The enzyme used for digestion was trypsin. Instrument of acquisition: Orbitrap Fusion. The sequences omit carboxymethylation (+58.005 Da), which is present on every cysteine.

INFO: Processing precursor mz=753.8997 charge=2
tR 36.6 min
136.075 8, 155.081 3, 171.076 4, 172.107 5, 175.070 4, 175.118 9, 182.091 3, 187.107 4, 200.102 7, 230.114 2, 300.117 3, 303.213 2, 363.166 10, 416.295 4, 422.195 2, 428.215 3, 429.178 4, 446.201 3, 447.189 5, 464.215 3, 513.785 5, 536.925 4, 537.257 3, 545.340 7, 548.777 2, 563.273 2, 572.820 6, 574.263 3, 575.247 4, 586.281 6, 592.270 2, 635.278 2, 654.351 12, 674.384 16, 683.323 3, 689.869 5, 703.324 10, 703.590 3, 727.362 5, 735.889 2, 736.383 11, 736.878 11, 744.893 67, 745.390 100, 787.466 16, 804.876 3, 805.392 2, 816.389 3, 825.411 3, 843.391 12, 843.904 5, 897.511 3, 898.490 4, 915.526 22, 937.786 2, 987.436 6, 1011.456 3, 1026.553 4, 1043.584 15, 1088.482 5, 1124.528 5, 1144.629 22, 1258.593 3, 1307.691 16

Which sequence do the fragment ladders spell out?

For the precursor at m/z 753.8997 in charge state 2+, the neutral mass is 1505.785 Da.

y ions in order from the C-terminus, measured from water plus a proton (19.018):
y1 175.118: +156.100 = R
y2 303.213: +128.095 = K
y3 416.295: +113.082 = L/I
y4 545.340: +129.045 = E
y5 674.384: +129.044 = E
y6 787.466: +113.082 = L/I
y7 915.526: +128.060 = Q
y8 1043.584: +128.058 = Q
y9 1144.629: +101.045 = T
y10 1307.691: +163.062 = Y
How far from the last y ion to MH+? 199.10 = possibly A + Q (order not shown)

Stepping through the b ions from the N-terminus, beginning from a proton (1.007):
b2 200.102: +199.095 = possibly A + Q (order not shown)
b3 363.166: +163.064 = Y
b4 464.215: +101.049 = T
b5 592.270: +128.055 = Q

Putting the steps together: (199.095 Da)YTQQLEELKR. This is not a full sequence. Read L as L or I.

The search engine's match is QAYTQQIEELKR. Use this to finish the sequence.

QA accounts for the 199.095 gap (calc. 199.096).
The whole peptide comes to 1505.784 Da, against 1505.785 measured.

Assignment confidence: 0.99
Peaks accounted for: y1 175.118, y2 303.213, y3 416.295, y4 545.340, y5 674.384, y6 787.466, y7 915.526, y8 1043.584, y9 1144.629, y9++ 572.820, y10 1307.691, y10++ 654.351, y11++ 689.869, b2 200.102, b3 363.166, b4 464.215, b5 592.270, y7-H2O 897.511, y7-NH3 898.490, y8-NH3 1026.553, y8-NH3++ 513.785, b2-H2O 182.091, b4-H2O 446.201, b4-NH3 447.189, b5-H2O 574.263, b5-NH3 575.247, b7-NH3 816.389, a2 172.107, prec-H2O++ 744.893, prec-NH3++ 745.390, int TQ 230.114, Y immonium 136.075